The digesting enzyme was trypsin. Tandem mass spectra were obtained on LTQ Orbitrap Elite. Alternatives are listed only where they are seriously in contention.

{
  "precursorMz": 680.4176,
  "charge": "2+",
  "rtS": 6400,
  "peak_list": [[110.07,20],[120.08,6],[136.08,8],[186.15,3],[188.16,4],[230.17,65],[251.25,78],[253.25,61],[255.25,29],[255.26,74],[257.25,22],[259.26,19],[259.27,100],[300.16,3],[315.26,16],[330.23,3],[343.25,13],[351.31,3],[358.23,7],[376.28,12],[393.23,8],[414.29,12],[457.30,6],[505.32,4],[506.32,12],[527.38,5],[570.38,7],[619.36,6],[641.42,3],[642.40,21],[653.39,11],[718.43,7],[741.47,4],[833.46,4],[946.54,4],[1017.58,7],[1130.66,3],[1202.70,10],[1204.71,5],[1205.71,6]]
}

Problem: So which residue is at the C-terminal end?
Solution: K = lysine.

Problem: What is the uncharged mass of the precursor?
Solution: 1358.821 Da = 2 × (m/z − 1.00728).

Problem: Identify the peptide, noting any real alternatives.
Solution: (+229.16)-IALDVNEK(+229.16) (very strong, 99%)

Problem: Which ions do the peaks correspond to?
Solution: 376.28 (y1) | 505.32 (y2) | 619.36 (y3) | 718.43 (y4) | 833.46 (y5) | 946.54 (y6) | 1017.58 (y7) | 343.25 (b1) | 414.29 (b2) | 527.38 (b3) | 642.40 (b4) | 741.47 (b5) | 315.26 (a1) | 230.17 (whole tag)

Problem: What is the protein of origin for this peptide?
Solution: EF-hand domain-containing protein (MGAL_10B081051, A0A8B6GHX8), residues 127 to 134.

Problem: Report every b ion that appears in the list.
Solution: b1, b2, b3, b4 and b5.

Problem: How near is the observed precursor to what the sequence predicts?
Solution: The calculated m/z is 680.4160, so the error is +2.3 ppm.

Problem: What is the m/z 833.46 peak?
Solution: Assignment for m/z 833.46: y5, i.e. the last 5 residues (DVNEK), charge 1+.